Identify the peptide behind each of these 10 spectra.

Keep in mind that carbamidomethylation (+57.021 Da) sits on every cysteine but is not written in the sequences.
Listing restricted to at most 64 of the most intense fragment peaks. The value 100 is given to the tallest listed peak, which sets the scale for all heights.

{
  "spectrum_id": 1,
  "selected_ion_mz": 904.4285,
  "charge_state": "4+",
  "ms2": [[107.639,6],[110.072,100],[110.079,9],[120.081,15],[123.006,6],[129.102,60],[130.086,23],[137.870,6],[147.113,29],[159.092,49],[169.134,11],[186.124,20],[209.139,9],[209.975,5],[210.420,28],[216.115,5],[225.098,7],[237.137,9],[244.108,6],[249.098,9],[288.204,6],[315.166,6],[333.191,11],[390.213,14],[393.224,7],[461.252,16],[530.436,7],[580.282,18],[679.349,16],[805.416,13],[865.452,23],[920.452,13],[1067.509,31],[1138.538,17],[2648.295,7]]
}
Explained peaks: 110.072 -> imm(H); 129.102 -> y1-H2O; 159.092 -> imm(W); 1067.509 -> y10; 147.113 -> y1; 865.452 -> b8; 130.086 -> y1-NH3; 186.124 -> b2; 580.282 -> b5; 1138.538 -> y11; 679.349 -> b6; 461.252 -> y4; 120.081 -> imm(F); 390.213 -> y3; 920.452 -> y9; 805.416 -> y8; 333.191 -> y2; 225.098 -> SH internal; 244.108 -> GW internal; 315.166 -> b3; 216.115 -> GW-CO internal
Best match: GKEQHVSVPVSHFDEDKFESGHAFDGSSIAGWK
Est. probability: 0.90
Modifications: none
Theoretical neutral mass: 3613.6862 Da
Share of listed intensity explained: 80%
Cleavages seen: 13 of 32

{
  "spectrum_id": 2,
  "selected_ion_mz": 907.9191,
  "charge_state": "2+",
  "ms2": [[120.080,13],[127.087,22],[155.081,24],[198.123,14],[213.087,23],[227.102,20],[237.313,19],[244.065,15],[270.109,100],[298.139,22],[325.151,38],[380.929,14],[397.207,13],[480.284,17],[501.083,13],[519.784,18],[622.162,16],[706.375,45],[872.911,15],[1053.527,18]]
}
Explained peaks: 270.109 -> b3; 706.375 -> y6; 155.081 -> b2; 213.087 -> PD internal; 298.139 -> PEA internal; 127.087 -> a2; 227.102 -> PE internal; 1053.527 -> y9; 480.284 -> y4; 120.080 -> imm(F); 397.207 -> PEAV internal
Best match: GPDMFDVEAFPEAVYK
Est. probability: 0.90
Modifications: none
Theoretical neutral mass: 1813.8233 Da
Share of listed intensity explained: 66%
Cleavages seen: 5 of 15

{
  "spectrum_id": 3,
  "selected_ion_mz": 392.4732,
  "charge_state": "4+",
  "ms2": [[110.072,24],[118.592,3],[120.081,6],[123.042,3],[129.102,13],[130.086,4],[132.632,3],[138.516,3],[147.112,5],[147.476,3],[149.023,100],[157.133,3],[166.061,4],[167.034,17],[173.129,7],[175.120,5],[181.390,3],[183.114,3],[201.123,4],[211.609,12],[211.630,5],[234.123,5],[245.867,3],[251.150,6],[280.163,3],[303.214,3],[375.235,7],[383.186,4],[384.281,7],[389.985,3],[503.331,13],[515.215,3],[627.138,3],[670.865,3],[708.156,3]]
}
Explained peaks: 110.072 -> imm(H); 503.331 -> y4; 129.102 -> y1-H2O; 251.150 -> b2; 147.112 -> y1; 130.086 -> y1-NH3; 383.186 -> b6^2+; 303.214 -> y2
Best match: LHNRDEVTVSLRK
Est. probability: 0.90
Modifications: none
Theoretical neutral mass: 1565.8638 Da
Share of listed intensity explained: 24%
Cleavages seen: 5 of 12

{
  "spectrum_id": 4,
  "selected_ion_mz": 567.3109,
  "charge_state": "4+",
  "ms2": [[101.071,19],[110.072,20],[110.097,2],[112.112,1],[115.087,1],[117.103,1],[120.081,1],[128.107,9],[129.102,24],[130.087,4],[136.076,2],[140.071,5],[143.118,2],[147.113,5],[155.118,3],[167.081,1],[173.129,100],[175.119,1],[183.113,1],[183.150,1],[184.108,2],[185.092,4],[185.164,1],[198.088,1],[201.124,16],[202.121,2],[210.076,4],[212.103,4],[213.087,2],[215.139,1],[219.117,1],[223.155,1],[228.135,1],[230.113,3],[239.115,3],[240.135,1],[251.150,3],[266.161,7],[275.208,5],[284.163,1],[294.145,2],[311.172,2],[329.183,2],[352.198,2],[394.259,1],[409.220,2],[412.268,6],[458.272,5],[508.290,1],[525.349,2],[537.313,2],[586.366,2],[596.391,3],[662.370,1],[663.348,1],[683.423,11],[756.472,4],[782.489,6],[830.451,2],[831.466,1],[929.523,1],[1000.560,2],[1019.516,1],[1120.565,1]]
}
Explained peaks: 173.129 -> a2; 129.102 -> y1-H2O; 110.072 -> imm(H); 101.071 -> imm(Q); 201.124 -> b2; 683.423 -> y6; 266.161 -> HK internal; 412.268 -> y3; 782.489 -> y7; 147.113 -> y1; 275.208 -> y2; 130.087 -> y1-NH3; 212.103 -> QT-H2O internal; 230.113 -> QT internal; 596.391 -> y5; 239.115 -> TH internal; 251.150 -> HL internal; 352.198 -> LTH internal; 202.121 -> QT-CO internal; 409.220 -> SAIH internal; 525.349 -> y4; 329.183 -> b3; 311.172 -> b3-H2O; 215.139 -> LT internal; 183.113 -> b2-H2O; 228.135 -> VQ internal; 929.523 -> y8; 223.155 -> HL-CO internal; 394.259 -> y3-H2O
Best match: TVQTVLTHLENTM(ox)VSAIHKK
Est. probability: 0.99
Modifications: oxidation on M13
Theoretical neutral mass: 2265.2151 Da
Share of listed intensity explained: 77%
Cleavages seen: 10 of 19

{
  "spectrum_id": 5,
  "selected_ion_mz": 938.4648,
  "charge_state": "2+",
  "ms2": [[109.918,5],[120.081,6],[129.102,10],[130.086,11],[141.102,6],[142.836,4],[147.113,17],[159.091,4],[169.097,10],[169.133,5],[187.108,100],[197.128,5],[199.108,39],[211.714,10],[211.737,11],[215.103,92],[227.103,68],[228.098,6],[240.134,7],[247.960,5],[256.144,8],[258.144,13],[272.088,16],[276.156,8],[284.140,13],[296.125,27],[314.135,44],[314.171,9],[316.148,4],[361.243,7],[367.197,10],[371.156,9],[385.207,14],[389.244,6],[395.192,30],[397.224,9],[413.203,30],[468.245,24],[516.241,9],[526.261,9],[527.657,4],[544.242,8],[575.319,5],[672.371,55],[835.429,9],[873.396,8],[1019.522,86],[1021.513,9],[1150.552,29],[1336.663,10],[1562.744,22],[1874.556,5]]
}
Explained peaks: 187.108 -> a2; 215.103 -> b2; 1019.522 -> y8; 227.103 -> PE internal; 672.371 -> y5; 314.135 -> PES internal; 199.108 -> PE-CO internal; 413.203 -> VPES internal; 1150.552 -> y9; 296.125 -> PES-H2O internal; 1562.744 -> y13; 147.113 -> y1; 258.144 -> y2-H2O; 284.140 -> PW internal; 130.086 -> y1-NH3; 1336.663 -> y11; 129.102 -> y1-H2O; 835.429 -> y6; 397.224 -> PWL internal; 314.171 -> b3; 256.144 -> PW-CO internal; 544.242 -> PESVM internal; 276.156 -> y2; 389.244 -> y3; 197.128 -> VP internal; 169.133 -> VP-CO internal; 575.319 -> y4; 159.091 -> imm(W); 316.148 -> ESV internal
Best match: DVVPESVMPSYPWLEK
Est. probability: 0.99
Modifications: none
Theoretical neutral mass: 1874.9124 Da
Share of listed intensity explained: 77%
Cleavages seen: 11 of 15

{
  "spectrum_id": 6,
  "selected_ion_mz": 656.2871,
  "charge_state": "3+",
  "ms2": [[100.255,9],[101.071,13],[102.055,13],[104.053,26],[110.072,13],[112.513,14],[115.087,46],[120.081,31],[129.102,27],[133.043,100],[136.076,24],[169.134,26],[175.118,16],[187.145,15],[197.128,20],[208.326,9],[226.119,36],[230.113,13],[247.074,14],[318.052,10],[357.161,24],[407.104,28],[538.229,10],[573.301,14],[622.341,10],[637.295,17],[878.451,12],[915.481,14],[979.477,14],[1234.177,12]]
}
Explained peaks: 133.043 -> imm(C(cam)); 407.104 -> b3; 104.053 -> imm(M); 357.161 -> CPV internal; 637.295 -> y5; 175.118 -> y1; 979.477 -> y8; 247.074 -> b2; 915.481 -> y8-CH4SO; 573.301 -> y5-CH4SO; 102.055 -> imm(E); 101.071 -> imm(Q); 538.229 -> y4
Best match: MDCPVCPQTQLVM(ox)SER
Est. probability: 0.90
Modifications: oxidation on M13
Theoretical neutral mass: 1965.8417 Da
Share of listed intensity explained: 48%
Cleavages seen: 6 of 15

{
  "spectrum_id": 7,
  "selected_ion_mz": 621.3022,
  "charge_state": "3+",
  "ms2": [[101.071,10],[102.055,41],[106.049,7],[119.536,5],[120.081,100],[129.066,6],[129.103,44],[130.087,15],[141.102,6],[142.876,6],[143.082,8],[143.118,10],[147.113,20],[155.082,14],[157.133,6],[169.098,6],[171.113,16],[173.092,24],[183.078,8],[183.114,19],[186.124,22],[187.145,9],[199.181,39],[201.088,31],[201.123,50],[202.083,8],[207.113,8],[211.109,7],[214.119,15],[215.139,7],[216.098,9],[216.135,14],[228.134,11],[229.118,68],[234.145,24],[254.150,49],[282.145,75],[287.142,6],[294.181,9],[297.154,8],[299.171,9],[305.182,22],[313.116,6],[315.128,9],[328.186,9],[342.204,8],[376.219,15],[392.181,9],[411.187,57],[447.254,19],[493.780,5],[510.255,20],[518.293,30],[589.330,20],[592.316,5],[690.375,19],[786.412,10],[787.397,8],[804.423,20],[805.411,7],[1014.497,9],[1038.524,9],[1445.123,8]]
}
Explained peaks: 120.081 -> imm(F); 282.145 -> b3; 229.118 -> VE internal; 411.187 -> b4; 201.123 -> VE-CO internal; 254.150 -> a3; 129.103 -> y1-H2O; 102.055 -> imm(E); 201.088 -> AE internal; 518.293 -> y6; 173.092 -> TA internal; 234.145 -> y2; 305.182 -> y3; 147.113 -> y1; 589.330 -> y7; 804.423 -> y9; 510.255 -> b5; 690.375 -> y8; 447.254 -> y5; 171.113 -> AV internal; 130.087 -> y1-NH3; 376.219 -> y4; 214.119 -> AAA internal; 155.082 -> a2; 216.135 -> y2-H2O; 143.118 -> AV-CO internal; 101.071 -> imm(Q); 786.412 -> y9-H2O; 1038.524 -> y11; 216.098 -> NT internal; 328.186 -> VEV internal; 315.128 -> AEN internal; 202.083 -> NS internal; 787.397 -> y9-NH3; 183.078 -> b2; 143.082 -> AA internal; 211.109 -> VE-H2O internal
Best match: (pyro)-QAVEVAENSFNTAAAAASK
Est. probability: 0.99
Modifications: cyclisation to pyroglutamate on the N-terminus
Theoretical neutral mass: 1860.8854 Da
Share of listed intensity explained: 79%
Cleavages seen: 14 of 18

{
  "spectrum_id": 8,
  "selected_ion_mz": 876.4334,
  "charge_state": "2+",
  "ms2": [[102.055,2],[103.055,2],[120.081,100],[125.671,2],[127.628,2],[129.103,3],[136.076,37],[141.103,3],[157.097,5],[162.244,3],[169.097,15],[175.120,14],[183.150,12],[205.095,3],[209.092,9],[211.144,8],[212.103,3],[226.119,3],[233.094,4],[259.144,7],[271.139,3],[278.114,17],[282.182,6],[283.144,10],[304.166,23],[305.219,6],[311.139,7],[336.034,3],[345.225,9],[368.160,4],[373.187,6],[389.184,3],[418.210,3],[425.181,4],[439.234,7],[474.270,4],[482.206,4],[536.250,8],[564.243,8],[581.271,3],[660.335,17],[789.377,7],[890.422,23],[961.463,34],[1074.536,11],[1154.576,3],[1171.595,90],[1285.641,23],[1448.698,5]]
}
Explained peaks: 120.081 -> imm(F); 1171.595 -> y11; 136.076 -> imm(Y); 961.463 -> y9; 304.166 -> b3; 890.422 -> y8; 1285.641 -> y12; 278.114 -> YN internal; 660.335 -> y6; 175.120 -> y1; 183.150 -> PL-CO internal; 1074.536 -> y10; 283.144 -> FY-CO internal; 345.225 -> y3; 211.144 -> PL internal; 564.243 -> b5-NH3; 311.139 -> FY internal; 789.377 -> y7; 282.182 -> PLA internal; 1448.698 -> y13; 157.097 -> b2; 482.206 -> GFYN internal; 368.160 -> GFY internal; 425.181 -> FYN internal; 474.270 -> y4; 1154.576 -> y11-NH3; 212.103 -> NP internal; 581.271 -> b5; 129.103 -> a2; 205.095 -> GF internal; 102.055 -> imm(E)
Best match: VGFYNPLATEGEEGLR
Est. probability: 0.99
Modifications: none
Theoretical neutral mass: 1750.8526 Da
Share of listed intensity explained: 85%
Cleavages seen: 12 of 15

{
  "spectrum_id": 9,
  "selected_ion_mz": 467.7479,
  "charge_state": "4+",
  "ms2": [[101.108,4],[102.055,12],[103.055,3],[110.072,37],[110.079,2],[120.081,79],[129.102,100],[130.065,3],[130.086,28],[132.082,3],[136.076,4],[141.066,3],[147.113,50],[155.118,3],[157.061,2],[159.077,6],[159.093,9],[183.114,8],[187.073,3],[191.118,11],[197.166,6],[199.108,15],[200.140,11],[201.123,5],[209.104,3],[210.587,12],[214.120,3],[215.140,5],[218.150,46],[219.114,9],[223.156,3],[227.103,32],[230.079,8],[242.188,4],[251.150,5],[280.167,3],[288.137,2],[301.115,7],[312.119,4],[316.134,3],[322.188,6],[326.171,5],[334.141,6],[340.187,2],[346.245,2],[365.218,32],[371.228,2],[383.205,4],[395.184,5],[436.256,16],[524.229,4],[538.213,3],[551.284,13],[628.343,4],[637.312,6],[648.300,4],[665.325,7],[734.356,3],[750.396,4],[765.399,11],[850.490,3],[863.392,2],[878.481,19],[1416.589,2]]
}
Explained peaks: 129.102 -> y1-H2O; 120.081 -> imm(F); 147.113 -> y1; 218.150 -> y2; 110.072 -> imm(H); 227.103 -> PE internal; 365.218 -> y3; 130.086 -> y1-NH3; 878.481 -> b7; 436.256 -> y4; 199.108 -> PE-CO internal; 551.284 -> y5; 102.055 -> imm(E); 191.118 -> AF-CO internal; 200.140 -> y2-H2O; 765.399 -> b6; 159.093 -> imm(W); 219.114 -> AF internal; 230.079 -> ND internal; 183.114 -> y3^2+; 301.115 -> NDA internal; 665.325 -> y6; 322.188 -> AHL internal; 159.077 -> DA-CO internal; 334.141 -> DAF internal; 395.184 -> WAH internal; 201.123 -> y2-NH3; 251.150 -> HL internal; 326.171 -> PEV internal; 648.300 -> y6-NH3; 524.229 -> EWAH internal; 101.108 -> a1; 242.188 -> b2; 628.343 -> b5; 383.205 -> b6^2+; 850.490 -> a7; 214.120 -> VN internal; 209.104 -> AH internal; 223.156 -> HL-CO internal; 187.073 -> DA internal; 371.228 -> b3; 340.187 -> LPE internal
Best match: KIEWAHLPEVNDAFAK
Est. probability: 0.99
Modifications: none
Theoretical neutral mass: 1866.9628 Da
Share of listed intensity explained: 89%
Cleavages seen: 11 of 15

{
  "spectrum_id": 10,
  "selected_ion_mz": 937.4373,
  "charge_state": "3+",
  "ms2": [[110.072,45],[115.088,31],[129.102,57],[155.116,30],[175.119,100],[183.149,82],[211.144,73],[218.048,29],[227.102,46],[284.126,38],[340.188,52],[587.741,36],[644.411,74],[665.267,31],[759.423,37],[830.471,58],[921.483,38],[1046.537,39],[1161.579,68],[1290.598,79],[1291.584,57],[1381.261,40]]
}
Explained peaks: 175.119 -> y1; 183.149 -> a2; 1290.598 -> y12; 644.411 -> y6; 211.144 -> b2; 1161.579 -> y11; 830.471 -> y8; 1291.584 -> y24-H2O^2+; 340.188 -> b3; 227.102 -> PE internal; 110.072 -> imm(H); 1046.537 -> y10; 284.126 -> PEG internal; 759.423 -> y7; 665.267 -> PPM(ox)GHE internal
Best match: LPEGM(ox)KEPSPPM(ox)GHEDTDADAIATIR
Est. probability: 0.90
Modifications: oxidation on M5 and oxidation on M12
Theoretical neutral mass: 2809.2899 Da
Share of listed intensity explained: 77%
Cleavages seen: 9 of 25

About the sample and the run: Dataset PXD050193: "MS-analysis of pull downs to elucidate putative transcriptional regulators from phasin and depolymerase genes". Biological source: Cupriavidus necator H16. Protein cleavage by trypsin. The instrument was Q Exactive HF. The peak lists were processed by MaxQuant, which moves fragments of known charge to their 1+ m/z.